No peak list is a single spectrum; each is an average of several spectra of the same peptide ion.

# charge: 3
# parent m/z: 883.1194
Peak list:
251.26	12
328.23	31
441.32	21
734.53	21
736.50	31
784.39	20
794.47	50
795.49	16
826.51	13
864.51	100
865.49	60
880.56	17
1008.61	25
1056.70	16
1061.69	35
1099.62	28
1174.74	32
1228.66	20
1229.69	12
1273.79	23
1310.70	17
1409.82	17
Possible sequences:
  EVVLTPTHLAIVM[+15.9949]EYAAGGELFDR | 0.90
Mods: oxidation on M13
Calculated mass: 2646.3363 Da
Matched intensity: 54%
Backbone bonds with an ion: 7 of 23
Stretches of unproven order: E1-V3, T5-A10, M13-A16, A17-G18, G19-R24
Peaks accounted for:
b3 328.23
b4 441.32
y6 736.50
y8 864.51
y8+i 865.49
b10 1061.69
b11 1174.74
b12 1273.79

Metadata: The sample under study is from Zea mays. Ions fragmented via HCD. The fragment scans are low resolution (about ±0.5 m/z).